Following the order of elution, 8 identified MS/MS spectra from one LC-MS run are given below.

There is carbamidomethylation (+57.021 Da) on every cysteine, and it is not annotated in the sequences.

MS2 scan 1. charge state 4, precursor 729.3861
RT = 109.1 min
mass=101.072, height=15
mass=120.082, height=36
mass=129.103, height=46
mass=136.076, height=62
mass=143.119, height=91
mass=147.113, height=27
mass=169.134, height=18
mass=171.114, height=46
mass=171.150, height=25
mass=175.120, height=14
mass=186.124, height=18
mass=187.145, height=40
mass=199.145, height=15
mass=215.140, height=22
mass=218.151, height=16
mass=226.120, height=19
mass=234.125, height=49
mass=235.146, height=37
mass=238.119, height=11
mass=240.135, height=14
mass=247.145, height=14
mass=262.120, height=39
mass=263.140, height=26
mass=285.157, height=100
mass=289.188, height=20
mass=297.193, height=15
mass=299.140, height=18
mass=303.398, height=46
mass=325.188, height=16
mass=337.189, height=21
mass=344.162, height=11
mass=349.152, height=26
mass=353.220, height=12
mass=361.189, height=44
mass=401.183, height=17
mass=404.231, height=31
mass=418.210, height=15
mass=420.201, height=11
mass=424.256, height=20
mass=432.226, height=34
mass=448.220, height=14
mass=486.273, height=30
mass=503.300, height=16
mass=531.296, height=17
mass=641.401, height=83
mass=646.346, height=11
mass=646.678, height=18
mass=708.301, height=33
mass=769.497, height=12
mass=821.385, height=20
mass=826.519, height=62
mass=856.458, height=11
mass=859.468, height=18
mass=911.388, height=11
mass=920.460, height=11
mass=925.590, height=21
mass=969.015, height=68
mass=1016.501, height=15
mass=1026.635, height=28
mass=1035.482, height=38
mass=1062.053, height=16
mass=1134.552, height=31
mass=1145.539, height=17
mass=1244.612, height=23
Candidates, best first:
#1 GINFVVYGQPQGHSAMAMTVGKPAAIAAK (99%)
Error: +5.5 ppm | Bond coverage: 14 of 28 | Order not fixed by the main ion series: G1-I2, V6-Q9, P10-Q11, G12-M18, P23-I26
Fragment assignments: Imm-Q at 101.072 | Imm-F at 120.082 | y(1)-H2O at 129.103 | Imm-Y at 136.076 | a(2) at 143.119 | y(1) at 147.113 | b(2) at 171.114 | VV-CO internal at 171.150 | GK internal at 186.124 | VV internal at 199.145 | y(2) at 218.151 | NF-CO internal at 234.125 | VY-CO internal at 235.146 | PAA internal at 240.135 | FV internal at 247.145 | NF internal at 262.120 | VY internal at 263.140 | b(3) at 285.157 | y(3) at 289.188 | KPA internal at 297.193 | YGQ internal at 349.152 | PAAI internal at 353.220 | NFV internal at 361.189 | a(4) at 404.231 | PQGH internal at 420.201 | b(4) at 432.226 | VYGQ internal at 448.220 | a(5) at 503.300 | b(5) at 531.296 | y(7) at 641.401 | y(20)^3 at 646.346 | y(20)^3 isotope at 646.678 | y(8) at 769.497 | y(9) at 826.519 | y(18)^2 at 856.458 | y(10) at 925.590 | y(20)^2 at 969.015 | y(11) at 1026.635
Probably co-isolated: AGPVVDVLGDEMTR/2 at m/z 729.87, with y(1) at 175.120 | b(3) at 226.120 | b(4) at 325.188 | b(5) at 424.256 | y(6) at 708.301 | y(7) at 821.385 | y(8) at 920.460 | y(9) at 1035.482 | y(10) at 1134.552

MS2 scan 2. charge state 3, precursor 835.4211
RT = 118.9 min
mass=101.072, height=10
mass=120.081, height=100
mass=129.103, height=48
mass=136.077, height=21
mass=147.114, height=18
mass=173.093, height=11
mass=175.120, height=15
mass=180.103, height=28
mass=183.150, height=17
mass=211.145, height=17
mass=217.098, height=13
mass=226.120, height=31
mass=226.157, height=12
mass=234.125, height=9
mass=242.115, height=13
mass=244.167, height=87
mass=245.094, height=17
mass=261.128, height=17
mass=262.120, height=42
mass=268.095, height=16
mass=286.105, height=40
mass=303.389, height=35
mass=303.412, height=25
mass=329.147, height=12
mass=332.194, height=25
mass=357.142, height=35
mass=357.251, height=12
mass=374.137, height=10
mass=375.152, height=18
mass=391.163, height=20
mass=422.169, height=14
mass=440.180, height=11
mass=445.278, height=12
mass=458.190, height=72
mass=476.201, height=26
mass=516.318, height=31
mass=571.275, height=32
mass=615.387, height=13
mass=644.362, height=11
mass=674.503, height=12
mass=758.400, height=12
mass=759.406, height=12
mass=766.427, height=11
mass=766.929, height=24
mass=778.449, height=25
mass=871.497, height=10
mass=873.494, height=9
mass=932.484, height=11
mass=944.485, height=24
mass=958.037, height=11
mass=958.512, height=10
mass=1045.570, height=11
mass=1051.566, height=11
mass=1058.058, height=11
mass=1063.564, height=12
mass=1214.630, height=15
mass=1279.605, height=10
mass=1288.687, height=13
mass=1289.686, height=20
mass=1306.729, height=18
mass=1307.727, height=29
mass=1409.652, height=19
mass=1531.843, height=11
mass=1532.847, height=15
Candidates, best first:
#1 FNEAQDESKKLYCIYVAIGQK (90%)
Error: -0.1 ppm | Bond coverage: 10 of 20 | Species: Drosophila melanogaster | Order not fixed by the main ion series: F1-N2, A4-L11, C13-I14, G19-Q20
Fragment assignments: Imm-Q at 101.072 | Imm-F at 120.081 | y(1)-H2O at 129.103 | Imm-Y at 136.077 | y(1) at 147.114 | a(2) at 234.125 | b(2)-NH3 at 245.094 | b(2) at 262.120 | EAQ internal at 329.147 | y(3) at 332.194 | b(3)-NH3 at 374.137 | b(3) at 391.163 | y(4) at 445.278 | y(5) at 516.318 | y(6) at 615.387 | y(7) at 778.449 | y(9) at 1051.566 | y(10) at 1214.630

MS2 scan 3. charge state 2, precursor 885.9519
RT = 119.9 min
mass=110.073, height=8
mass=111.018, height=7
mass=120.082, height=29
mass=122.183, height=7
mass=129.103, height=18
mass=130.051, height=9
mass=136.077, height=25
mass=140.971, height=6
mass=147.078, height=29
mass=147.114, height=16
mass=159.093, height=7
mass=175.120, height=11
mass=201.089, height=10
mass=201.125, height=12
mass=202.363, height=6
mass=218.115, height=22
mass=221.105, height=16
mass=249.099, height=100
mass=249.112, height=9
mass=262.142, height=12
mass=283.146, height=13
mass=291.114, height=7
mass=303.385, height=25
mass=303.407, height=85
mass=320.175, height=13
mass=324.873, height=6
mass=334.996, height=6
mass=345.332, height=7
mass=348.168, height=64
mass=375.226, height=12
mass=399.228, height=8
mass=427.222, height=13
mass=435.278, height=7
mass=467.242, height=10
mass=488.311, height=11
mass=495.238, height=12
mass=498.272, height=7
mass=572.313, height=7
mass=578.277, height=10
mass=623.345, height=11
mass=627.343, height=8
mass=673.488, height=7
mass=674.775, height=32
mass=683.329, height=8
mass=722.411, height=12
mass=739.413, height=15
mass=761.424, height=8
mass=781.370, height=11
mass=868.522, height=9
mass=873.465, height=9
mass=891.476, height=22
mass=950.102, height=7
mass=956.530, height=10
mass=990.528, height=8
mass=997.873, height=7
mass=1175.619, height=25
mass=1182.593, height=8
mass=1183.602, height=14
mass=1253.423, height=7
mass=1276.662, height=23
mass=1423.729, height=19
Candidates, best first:
#1 (pyro)-QHVFTNATQSWLLDK (99%)
Error: +8.8 ppm | Bond coverage: 10 of 14 | Species: Drosophila melanogaster | Order not fixed by the main ion series: Q1-H2, N6-A7, T8-Q9, S10-W11
Fragment assignments: Imm-H at 110.073 | Imm-F at 120.082 | y(1)-H2O at 129.103 | y(1) at 147.114 | Imm-W at 159.093 | a(2) at 221.105 | b(2) at 249.099 | y(2) at 262.142 | a(3) at 320.175 | b(3) at 348.168 | y(3) at 375.226 | a(4) at 467.242 | y(4) at 488.311 | b(4) at 495.238 | b(5)-H2O at 578.277 | y(6) at 761.424 | b(7) at 781.370 | y(8) at 990.528 | y(10) at 1175.619 | y(11) at 1276.662 | y(12) at 1423.729

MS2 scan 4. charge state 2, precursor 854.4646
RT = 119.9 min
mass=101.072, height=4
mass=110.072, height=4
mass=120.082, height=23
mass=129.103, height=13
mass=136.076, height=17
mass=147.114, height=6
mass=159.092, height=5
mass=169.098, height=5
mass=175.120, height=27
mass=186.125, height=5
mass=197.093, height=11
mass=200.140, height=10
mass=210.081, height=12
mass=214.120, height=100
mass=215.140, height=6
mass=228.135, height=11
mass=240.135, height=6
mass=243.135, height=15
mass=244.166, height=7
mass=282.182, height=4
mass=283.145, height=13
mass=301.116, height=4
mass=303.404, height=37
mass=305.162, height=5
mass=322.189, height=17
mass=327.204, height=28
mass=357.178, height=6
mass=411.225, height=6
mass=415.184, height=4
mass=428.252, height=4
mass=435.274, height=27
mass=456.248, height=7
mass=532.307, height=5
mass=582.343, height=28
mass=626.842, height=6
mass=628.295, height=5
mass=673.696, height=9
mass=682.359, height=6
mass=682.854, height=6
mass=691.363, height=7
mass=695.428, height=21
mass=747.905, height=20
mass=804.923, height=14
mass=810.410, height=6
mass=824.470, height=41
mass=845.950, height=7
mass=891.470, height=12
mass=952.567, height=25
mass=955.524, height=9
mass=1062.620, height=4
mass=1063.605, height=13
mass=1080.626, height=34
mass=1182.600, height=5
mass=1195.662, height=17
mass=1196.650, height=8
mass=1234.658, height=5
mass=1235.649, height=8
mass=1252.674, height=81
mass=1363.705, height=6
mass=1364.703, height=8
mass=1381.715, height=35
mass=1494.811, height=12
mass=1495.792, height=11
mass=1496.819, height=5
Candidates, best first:
#1 VNLEGDQKELFLFR (99%)
Error: +9.1 ppm | Bond coverage: 13 of 13 | Species: Drosophila melanogaster | Order not fixed by the main ion series: none
Fragment assignments: Imm-Q at 101.072 | Imm-F at 120.082 | y(1) at 175.120 | a(2) at 186.125 | b(2)-NH3 at 197.093 | NL-CO internal at 200.140 | b(2) at 214.120 | LE-CO internal at 215.140 | NL internal at 228.135 | LE internal at 243.135 | GDQ internal at 301.116 | y(2)-NH3 at 305.162 | y(2) at 322.189 | b(3) at 327.204 | NLE internal at 357.178 | LEGD internal at 415.184 | a(4) at 428.252 | y(3) at 435.274 | b(4) at 456.248 | y(8)-NH3^2 at 532.307 | y(4) at 582.343 | y(10)^2 at 626.842 | b(6) at 628.295 | y(11)-H2O^2 at 682.359 | y(11)-NH3^2 at 682.854 | y(11)^2 at 691.363 | y(5) at 695.428 | y(12)^2 at 747.905 | y(13)^2 at 804.923 | y(6) at 824.470 | precursor-NH3^2 at 845.950 | y(7) at 952.567 | y(8)-H2O at 1062.620 | y(8)-NH3 at 1063.605 | y(8) at 1080.626 | y(9) at 1195.662 | y(10)-H2O at 1234.658 | y(10)-NH3 at 1235.649 | y(10) at 1252.674 | y(11)-H2O at 1363.705 | y(11)-NH3 at 1364.703 | y(11) at 1381.715 | y(12) at 1494.811

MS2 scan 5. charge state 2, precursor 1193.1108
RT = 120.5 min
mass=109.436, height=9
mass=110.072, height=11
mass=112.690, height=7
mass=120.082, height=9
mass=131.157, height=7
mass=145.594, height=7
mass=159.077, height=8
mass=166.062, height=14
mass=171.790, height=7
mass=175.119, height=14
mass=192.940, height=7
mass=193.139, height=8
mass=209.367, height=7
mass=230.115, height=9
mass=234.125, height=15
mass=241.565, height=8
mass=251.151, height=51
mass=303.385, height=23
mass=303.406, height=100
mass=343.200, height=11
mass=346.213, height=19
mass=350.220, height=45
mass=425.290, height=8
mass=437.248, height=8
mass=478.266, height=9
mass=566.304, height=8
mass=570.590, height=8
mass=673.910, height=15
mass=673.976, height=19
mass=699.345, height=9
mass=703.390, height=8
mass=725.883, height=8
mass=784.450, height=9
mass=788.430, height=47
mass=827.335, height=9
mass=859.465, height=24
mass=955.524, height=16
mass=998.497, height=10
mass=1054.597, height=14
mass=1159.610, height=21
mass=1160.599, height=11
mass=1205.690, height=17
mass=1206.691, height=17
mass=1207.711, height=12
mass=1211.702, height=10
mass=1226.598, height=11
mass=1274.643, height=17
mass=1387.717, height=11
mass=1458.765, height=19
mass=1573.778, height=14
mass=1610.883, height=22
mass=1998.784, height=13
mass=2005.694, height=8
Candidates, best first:
#1 IHVSFDIDALDSNVAPSTGTAVR (99%)
Error: +4.1 ppm | Bond coverage: 12 of 22 | Species: Drosophila melanogaster | Order not fixed by the main ion series: I1-H2, F5-D6, S12-V14, P16-V22
Fragment assignments: Imm-H at 110.072 | Imm-F at 120.082 | y(1) at 175.119 | GTA internal at 230.115 | b(2) at 251.151 | b(3) at 350.220 | b(4) at 437.248 | b(5)-H2O at 566.304 | b(6) at 699.345 | y(8) at 788.430 | y(9) at 859.465 | b(9) at 998.497 | y(12) at 1159.610 | b(11) at 1226.598 | y(13) at 1274.643 | y(14) at 1387.717 | y(15) at 1458.765 | y(16) at 1573.778

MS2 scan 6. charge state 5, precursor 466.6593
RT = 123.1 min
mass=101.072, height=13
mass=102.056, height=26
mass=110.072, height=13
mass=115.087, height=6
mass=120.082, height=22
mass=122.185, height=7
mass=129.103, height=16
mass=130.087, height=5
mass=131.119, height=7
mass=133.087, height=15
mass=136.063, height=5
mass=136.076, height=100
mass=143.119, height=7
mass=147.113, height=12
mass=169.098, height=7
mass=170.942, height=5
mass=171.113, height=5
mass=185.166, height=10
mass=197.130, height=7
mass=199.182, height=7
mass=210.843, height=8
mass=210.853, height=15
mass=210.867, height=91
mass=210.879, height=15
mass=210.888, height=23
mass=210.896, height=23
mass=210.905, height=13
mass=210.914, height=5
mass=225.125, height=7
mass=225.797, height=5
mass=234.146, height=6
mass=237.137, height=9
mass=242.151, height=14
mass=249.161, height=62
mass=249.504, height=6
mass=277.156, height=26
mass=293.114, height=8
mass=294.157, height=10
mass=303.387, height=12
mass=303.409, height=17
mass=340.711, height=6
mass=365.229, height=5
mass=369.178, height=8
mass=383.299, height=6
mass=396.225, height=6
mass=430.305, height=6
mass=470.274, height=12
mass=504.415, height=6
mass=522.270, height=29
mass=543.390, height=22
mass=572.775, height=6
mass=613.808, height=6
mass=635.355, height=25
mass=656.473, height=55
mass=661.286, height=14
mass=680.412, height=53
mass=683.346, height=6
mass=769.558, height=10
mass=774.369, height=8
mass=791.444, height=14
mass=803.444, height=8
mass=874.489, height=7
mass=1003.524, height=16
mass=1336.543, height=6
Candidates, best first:
#1 GVHVEIPAAEYELLQPIHVSK (99%)
Error: +5.3 ppm | Bond coverage: 10 of 20 | Species: Drosophila melanogaster | Order not fixed by the main ion series: G1-H3, V4-E5, P7-A8, Y11-Q15, P16-I17, H18-V19
Fragment assignments: Imm-Q at 101.072 | Imm-E at 102.056 | Imm-H at 110.072 | a(2) at 129.103 | y(1)-NH3 at 130.087 | Imm-Y at 136.076 | y(1) at 147.113 | y(2) at 234.146 | b(3) at 294.157 | y(6)^2 at 340.711 | PAAE internal at 369.178 | y(7)-NH3^2 at 396.225 | y(4) at 470.274 | b(5) at 522.270 | b(6) at 635.355 | PAAEYE internal at 661.286 | y(6) at 680.412 | y(7)-NH3 at 791.444 | b(8) at 803.444 | b(9) at 874.489 | b(10) at 1003.524

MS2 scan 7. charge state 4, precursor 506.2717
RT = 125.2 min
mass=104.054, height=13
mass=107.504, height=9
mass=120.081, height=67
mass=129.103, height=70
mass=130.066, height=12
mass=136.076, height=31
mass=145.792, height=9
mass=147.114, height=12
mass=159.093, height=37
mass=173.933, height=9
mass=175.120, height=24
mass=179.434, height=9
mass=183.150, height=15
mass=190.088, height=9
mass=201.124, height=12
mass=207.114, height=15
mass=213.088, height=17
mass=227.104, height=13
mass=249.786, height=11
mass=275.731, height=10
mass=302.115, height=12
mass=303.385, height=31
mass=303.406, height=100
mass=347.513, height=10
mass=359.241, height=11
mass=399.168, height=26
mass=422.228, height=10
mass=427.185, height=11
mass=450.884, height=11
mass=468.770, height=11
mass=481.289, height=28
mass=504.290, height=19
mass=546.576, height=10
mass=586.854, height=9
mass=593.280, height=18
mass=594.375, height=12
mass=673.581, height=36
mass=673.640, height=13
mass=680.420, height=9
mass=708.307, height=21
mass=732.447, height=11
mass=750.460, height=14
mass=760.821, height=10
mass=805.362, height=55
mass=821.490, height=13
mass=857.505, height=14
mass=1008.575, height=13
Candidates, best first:
#1 KKPPLDWAAPLPDWMEK (90%)
Error: +6.5 ppm | Bond coverage: 7 of 16 | Species: Drosophila melanogaster | Order not fixed by the main ion series: P3-A8, P10-L11, W14-E16
Fragment assignments: Imm-M at 104.054 | b(2)^2 at 129.103 | y(1) at 147.114 | Imm-W at 159.093 | PDW internal at 399.168 | b(8)^2 at 468.770 | b(9)^2 at 504.290 | y(4) at 593.280 | y(5) at 708.307 | y(6) at 805.362

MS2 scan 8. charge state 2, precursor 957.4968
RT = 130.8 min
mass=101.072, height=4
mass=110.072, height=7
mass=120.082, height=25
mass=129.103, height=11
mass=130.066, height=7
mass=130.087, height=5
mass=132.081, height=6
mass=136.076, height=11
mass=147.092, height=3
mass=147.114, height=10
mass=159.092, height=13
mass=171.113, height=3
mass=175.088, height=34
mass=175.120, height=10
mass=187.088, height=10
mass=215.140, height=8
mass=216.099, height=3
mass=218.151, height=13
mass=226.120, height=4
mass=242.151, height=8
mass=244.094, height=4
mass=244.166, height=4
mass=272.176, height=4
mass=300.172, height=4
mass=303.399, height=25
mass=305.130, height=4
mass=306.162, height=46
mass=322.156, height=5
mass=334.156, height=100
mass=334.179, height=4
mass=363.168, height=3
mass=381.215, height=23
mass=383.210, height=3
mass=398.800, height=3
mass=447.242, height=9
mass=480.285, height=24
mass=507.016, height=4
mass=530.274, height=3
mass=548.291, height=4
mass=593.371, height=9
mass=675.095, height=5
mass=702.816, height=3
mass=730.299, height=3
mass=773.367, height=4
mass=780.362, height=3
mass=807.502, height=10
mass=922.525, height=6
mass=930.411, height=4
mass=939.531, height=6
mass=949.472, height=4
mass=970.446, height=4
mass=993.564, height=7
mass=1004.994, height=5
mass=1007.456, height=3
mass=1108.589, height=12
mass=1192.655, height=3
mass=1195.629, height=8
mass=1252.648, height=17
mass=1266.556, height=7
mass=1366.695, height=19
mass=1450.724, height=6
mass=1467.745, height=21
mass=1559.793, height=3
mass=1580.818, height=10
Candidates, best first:
#1 FWITNGSDADTLIVYAK (90%)
Error: +11.5 ppm | Bond coverage: 14 of 16 | Species: Drosophila melanogaster | Order not fixed by the main ion series: F1-W2, T11-L12
Fragment assignments: Imm-F at 120.082 | y(1)-H2O at 129.103 | y(1)-NH3 at 130.087 | Imm-Y at 136.076 | y(1) at 147.114 | Imm-W at 159.092 | IT internal at 215.140 | TN internal at 216.099 | y(2) at 218.151 | WI-CO internal at 272.176 | WI internal at 300.172 | a(2) at 306.162 | b(2) at 334.156 | VYA internal at 334.179 | y(3) at 381.215 | b(3) at 447.242 | y(4) at 480.285 | b(4)-H2O at 530.274 | b(4) at 548.291 | y(5) at 593.371 | y(7) at 807.502 | y(8) at 922.525 | y(9) at 993.564 | y(10) at 1108.589 | y(11) at 1195.629 | y(12) at 1252.648 | y(13) at 1366.695 | y(14)-NH3 at 1450.724 | y(14) at 1467.745 | y(15) at 1580.818

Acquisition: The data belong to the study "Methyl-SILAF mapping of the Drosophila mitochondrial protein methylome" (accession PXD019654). The sample under study is from Drosophila melanogaster. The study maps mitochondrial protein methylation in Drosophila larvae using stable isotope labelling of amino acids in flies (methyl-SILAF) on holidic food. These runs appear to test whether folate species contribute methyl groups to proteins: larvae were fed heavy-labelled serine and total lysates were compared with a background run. Cleavage enzyme: trypsin. Tandem mass spectra were obtained by HCD.